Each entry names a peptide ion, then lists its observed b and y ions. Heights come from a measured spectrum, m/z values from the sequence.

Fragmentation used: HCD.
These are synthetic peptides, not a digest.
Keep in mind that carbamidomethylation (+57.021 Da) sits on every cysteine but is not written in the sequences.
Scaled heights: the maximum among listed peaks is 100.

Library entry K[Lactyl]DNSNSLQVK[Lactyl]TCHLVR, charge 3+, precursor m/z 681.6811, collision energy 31
175.1190 <100.0>[y1] 262.6688 <0.5>[y4^2+] 274.1874 <27.5>[y2] 316.1503 <80.0>[b2] 342.6841 <6.8>[y5^2+] 359.6537 <4.3>[b6^2+]
387.2714 <13.0>[y3] 416.1958 <7.6>[b7^2+] 430.1932 <29.2>[b3] 480.2251 <4.8>[b8^2+] 517.2253 <3.7>[b4] 524.3303 <17.3>[y4]
606.8295 <6.7>[y9^2+] 631.2682 <8.7>[b5] 680.3412 <4.4>[b11^2+] 718.3002 <30.0>[b6] 828.8859 <6.1>[b13^2+] 831.3843 <23.7>[b7]
885.4280 <8.4>[b14^2+] 921.9600 <10.8>[y15^2+] 1058.5112 <6.2>[b9] 1769.8486 <3.3>[b14]

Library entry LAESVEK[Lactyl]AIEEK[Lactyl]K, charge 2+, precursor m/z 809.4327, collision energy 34
147.1128 <28.1>[y1] 185.1284 <86.0>[b2] 314.1711 <22.9>[b3] 347.2289 <66.9>[y2] 401.2031 <26.7>[b4] 476.2715 <40.5>[y3]
495.2793 <5.2>[y7^2+] 500.2715 <8.9>[b5] 605.3141 <69.1>[y4] 629.3141 <4.4>[b6] 718.3981 <57.6>[y5] 789.4352 <99.5>[y6]
829.4302 <8.9>[b7] 989.5513 <71.4>[y7] 1118.5940 <100.0>[y8] 1217.6624 <40.8>[y9] 1304.6943 <57.3>[y10] 1433.7369 <25.8>[y11]
1504.7740 <13.0>[y12]

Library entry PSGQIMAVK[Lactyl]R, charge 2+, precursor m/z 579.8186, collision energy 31
175.1190 <61.1>[y1] 185.0921 <45.8>[b2] 242.1135 <30.5>[b3] 338.6942 <0.8>[y5^2+] 370.1721 <71.6>[b4] 375.2350 <16.3>[y2]
395.2362 <2.8>[y6^2+] 474.3035 <26.7>[y3] 483.2562 <25.6>[b5] 545.3406 <37.7>[y4] 614.2966 <11.5>[b6] 676.3810 <100.0>[y5]
685.3338 <6.9>[b7] 784.4022 <3.0>[b8] 789.4651 <66.1>[y6] 917.5237 <16.0>[y7] 974.5452 <61.3>[y8] 984.5182 <1.7>[b9]
1061.5771 <63.1>[y9]

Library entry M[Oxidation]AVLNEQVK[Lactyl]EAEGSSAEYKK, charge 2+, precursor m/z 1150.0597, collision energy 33
219.0798 <68.2>[b2] 275.2078 <23.2>[y2] 318.1482 <100.0>[b3] 438.2711 <29.3>[y3] 869.4363 <29.3>[y8] 998.4789 <16.2>[y9]
1069.5160 <53.0>[y10] 1198.5586 <49.8>[y11] 1398.6747 <71.0>[y12] 1497.7432 <25.4>[y13] 1625.8018 <24.2>[y14]

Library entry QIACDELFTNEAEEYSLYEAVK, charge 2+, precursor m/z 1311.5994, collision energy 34
147.1128 <29.3>[y1] 242.1499 <67.4>[b2] 246.1812 <24.1>[y2] 313.1870 <49.9>[b3] 317.2183 <77.4>[y3] 446.2609 <84.6>[y4]
609.3243 <100.0>[y5] 717.2872 <22.0>[b6] 722.4083 <54.1>[y6] 809.4404 <89.6>[y7] 972.5037 <46.2>[y8] 1101.5463 <37.1>[y9]
1230.5889 <35.2>[y10] 1301.6260 <51.6>[y11] 1430.6686 <20.9>[y12] 1544.7115 <36.0>[y13] 1645.7592 <52.7>[y14] 1792.8276 <33.0>[y15]
1905.9116 <17.9>[y16]

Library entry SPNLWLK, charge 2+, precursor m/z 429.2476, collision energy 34
147.1128 <70.9>[y1] 185.0921 <34.8>[b2] 260.1969 <62.3>[y2] 299.1350 <11.7>[b3] 385.7316 <86.3>[y6^2+] 412.2191 <15.4>[b4]
446.2762 <62.7>[y3] 559.3602 <41.1>[y4] 598.2984 <4.9>[b5] 673.4032 <100.0>[y5] 711.3824 <2.0>[b6] 770.4559 <18.8>[y6]

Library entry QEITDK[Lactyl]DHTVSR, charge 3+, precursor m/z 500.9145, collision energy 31
175.1190 <100.0>[y1] 258.1085 <10.0>[b2] 262.1510 <5.9>[y2] 300.1666 <15.1>[y5^2+] 357.6801 <5.8>[y6^2+] 361.2194 <9.3>[y3]
457.7382 <6.6>[y7^2+] 462.2671 <21.1>[y4] 515.2516 <42.9>[y8^2+] 520.2382 <4.7>[b8^2+] 565.7755 <70.7>[y9^2+] 570.7620 <6.2>[b9^2+]
599.3260 <14.0>[y5] 622.3175 <37.7>[y10^2+] 714.3529 <9.7>[y6] 787.3832 <0.8>[b6] 914.4690 <0.7>[y7] 1029.4960 <1.1>[y8]
1130.5437 <5.2>[y9] 1140.5167 <2.3>[b9]

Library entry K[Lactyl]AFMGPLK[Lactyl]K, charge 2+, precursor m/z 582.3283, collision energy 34
147.1128 <35.6>[y1] 272.1605 <62.4>[b2] 347.2289 <65.3>[y2] 419.2289 <85.2>[b3] 557.3657 <24.3>[y4] 614.3872 <69.5>[y5]
745.4277 <25.9>[y6] 892.4961 <29.8>[y7] 963.5332 <100.0>[y8]

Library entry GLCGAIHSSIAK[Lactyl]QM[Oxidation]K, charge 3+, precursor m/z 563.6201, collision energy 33
147.1128 <30.1>[y1] 171.1128 <80.6>[b2] 294.1482 <36.8>[y2] 311.6651 <5.1>[y4^2+] 347.1836 <5.2>[y5^2+] 388.1649 <20.6>[b4]
422.2068 <22.9>[y3] 459.2020 <19.6>[b5] 559.2872 <70.8>[y9^2+] 615.8292 <16.1>[y10^2+] 622.3229 <44.7>[y4] 651.3477 <16.7>[y11^2+]
679.8585 <97.9>[y12^2+] 693.3600 <71.7>[y5] 806.4440 <24.4>[y6] 883.4091 <15.7>[b9] 893.4761 <45.5>[y7] 980.5081 <100.0>[y8]
1117.5670 <62.7>[y9]

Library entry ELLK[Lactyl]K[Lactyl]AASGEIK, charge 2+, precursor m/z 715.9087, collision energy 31
147.1128 <64.3>[y1] 243.1339 <55.8>[b2] 260.1969 <20.0>[y2] 338.1872 <8.9>[y7^2+] 389.2395 <1.3>[y3] 533.2930 <14.6>[y5]
556.3341 <17.9>[b4] 586.3139 <9.1>[b10^2+] 594.8453 <2.6>[y10^2+] 604.3301 <34.5>[y6] 651.3874 <17.0>[y11^2+] 675.3672 <90.5>[y7]
827.4873 <5.1>[b6] 875.4833 <100.0>[y8] 985.5565 <5.6>[b8] 1075.5994 <34.0>[y9] 1188.6835 <25.8>[y10]

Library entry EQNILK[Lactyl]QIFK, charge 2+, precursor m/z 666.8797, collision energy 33
147.1128 <23.2>[y1] 258.1085 <30.5>[b2] 294.1812 <37.0>[y2] 372.1514 <19.5>[b3] 407.2653 <20.6>[y3] 485.2354 <4.4>[b4]
535.3239 <28.2>[y4] 735.4399 <67.8>[y5] 798.4356 <3.4>[b6] 848.5240 <100.0>[y6] 961.6081 <21.7>[y7] 1075.6510 <45.0>[y8]

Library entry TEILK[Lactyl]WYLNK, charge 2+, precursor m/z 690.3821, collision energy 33
147.1128 <17.5>[y1] 231.0975 <100.0>[b2] 261.1557 <30.4>[y2] 344.1816 <30.9>[b3] 374.2398 <21.6>[y3] 457.2657 <3.1>[b4]
537.3031 <29.8>[y4] 560.3079 <2.2>[b8^2+] 657.3818 <4.2>[b5] 723.3824 <45.1>[y5] 923.4985 <42.3>[y6] 1036.5826 <41.7>[y7]
1149.6666 <25.6>[y8]

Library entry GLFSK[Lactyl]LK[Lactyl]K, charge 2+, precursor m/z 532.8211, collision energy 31
147.1128 <33.0>[y1] 171.1128 <43.1>[b2] 303.1683 <0.6>[b5^2+] 318.1812 <6.8>[b3] 330.7182 <2.0>[y4^2+] 347.2289 <44.2>[y2]
374.2342 <7.1>[y5^2+] 405.2133 <2.5>[b4] 447.7684 <49.3>[y6^2+] 460.3130 <31.2>[y3] 504.3104 <0.7>[y7^2+] 605.3293 <0.7>[b5]
660.4291 <36.5>[y4] 718.4134 <1.8>[b6] 747.4611 <100.0>[y5] 894.5295 <84.2>[y6] 918.5295 <1.9>[b7]